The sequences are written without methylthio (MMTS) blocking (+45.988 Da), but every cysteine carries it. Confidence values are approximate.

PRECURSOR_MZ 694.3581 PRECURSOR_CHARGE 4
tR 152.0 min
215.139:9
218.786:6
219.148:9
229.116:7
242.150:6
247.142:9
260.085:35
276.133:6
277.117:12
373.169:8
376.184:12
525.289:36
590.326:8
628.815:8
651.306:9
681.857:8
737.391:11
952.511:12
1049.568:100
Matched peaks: int. VF-CO at 219.148, int. DL at 229.116, int. VF at 247.142, b3 at 260.085, int. FQ at 276.133, int. FE at 277.117, b4 at 373.169, int. FEV at 376.184, y9^2 at 525.289, y5 at 590.326, y6 at 737.391, y8 at 952.511, y9 at 1049.568
Match: SGDLVNKDFQFEVFVPSKFTNSIR [90%]
Mods: none
Molecular formula: C127H192N32O38
Error: -1.5 ppm
Source protein: Arrestin-related trafficking adapter 6 (ALY1, P36117)
Residues: 449-472
Organism: Saccharomyces cerevisiae
Measured neutral mass: 2773.403 Da

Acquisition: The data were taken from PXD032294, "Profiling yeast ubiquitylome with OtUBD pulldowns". Biological source: Saccharomyces cerevisiae. Conditions of this sample: material: whole cell lysate, affinity pulldown eluate; medium: YPD; time: mid-exponential phase. Proteolytic enzyme: trypsin. Acquired on Q Exactive.